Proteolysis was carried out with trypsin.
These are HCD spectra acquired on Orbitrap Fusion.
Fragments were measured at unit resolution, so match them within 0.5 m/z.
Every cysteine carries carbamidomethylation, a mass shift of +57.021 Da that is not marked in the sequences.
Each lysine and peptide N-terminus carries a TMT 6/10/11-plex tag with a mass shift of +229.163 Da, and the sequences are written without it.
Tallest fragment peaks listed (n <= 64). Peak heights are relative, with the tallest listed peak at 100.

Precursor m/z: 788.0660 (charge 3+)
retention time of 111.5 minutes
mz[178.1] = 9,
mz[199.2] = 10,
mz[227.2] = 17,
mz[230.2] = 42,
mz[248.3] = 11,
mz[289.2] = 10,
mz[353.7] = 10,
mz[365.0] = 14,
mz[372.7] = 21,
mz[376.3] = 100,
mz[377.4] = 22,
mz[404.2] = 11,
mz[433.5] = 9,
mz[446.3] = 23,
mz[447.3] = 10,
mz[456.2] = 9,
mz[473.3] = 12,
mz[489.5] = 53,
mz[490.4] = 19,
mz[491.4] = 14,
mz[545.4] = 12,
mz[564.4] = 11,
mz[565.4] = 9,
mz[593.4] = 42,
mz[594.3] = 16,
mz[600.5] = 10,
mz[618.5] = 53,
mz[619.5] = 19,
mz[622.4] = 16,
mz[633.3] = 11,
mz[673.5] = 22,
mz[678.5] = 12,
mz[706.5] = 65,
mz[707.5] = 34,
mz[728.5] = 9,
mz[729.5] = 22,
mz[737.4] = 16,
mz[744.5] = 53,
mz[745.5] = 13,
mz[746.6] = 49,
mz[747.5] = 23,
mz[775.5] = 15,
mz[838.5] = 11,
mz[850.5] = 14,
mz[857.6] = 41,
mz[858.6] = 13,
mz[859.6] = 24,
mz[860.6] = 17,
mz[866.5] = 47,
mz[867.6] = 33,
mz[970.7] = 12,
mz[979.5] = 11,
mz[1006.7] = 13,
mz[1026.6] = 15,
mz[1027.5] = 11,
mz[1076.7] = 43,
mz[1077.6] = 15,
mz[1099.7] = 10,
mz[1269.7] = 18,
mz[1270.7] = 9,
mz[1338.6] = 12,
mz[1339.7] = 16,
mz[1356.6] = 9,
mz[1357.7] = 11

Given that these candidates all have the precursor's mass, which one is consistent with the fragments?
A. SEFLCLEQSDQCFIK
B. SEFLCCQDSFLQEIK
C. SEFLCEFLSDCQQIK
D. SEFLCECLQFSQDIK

It is B, SEFLCCQDSFLQEIK.

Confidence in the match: 99%
Fragment matches:
y1 376.3
y1+i 377.4
b2 446.3
y2 489.5
y2+i 490.4
b3 593.4
b3+i 594.3
y3-H2O 600.5
y3 618.5
y3+i 619.5
a4 678.5
b4 706.5
b4+i 707.5
y4-H2O 728.5
y4-NH3 729.5
y4 746.6
y4+i 747.5
a5 838.5
y5 859.6
b5 866.5
b5+i 867.6
y6 1006.7
b6 1026.6
b6+i 1027.5
y7-NH3 1076.7
y7-NH3+i 1077.6
b8 1269.7
b8+i 1270.7
b9-H2O 1338.6
b9-NH3 1339.7
b9 1356.6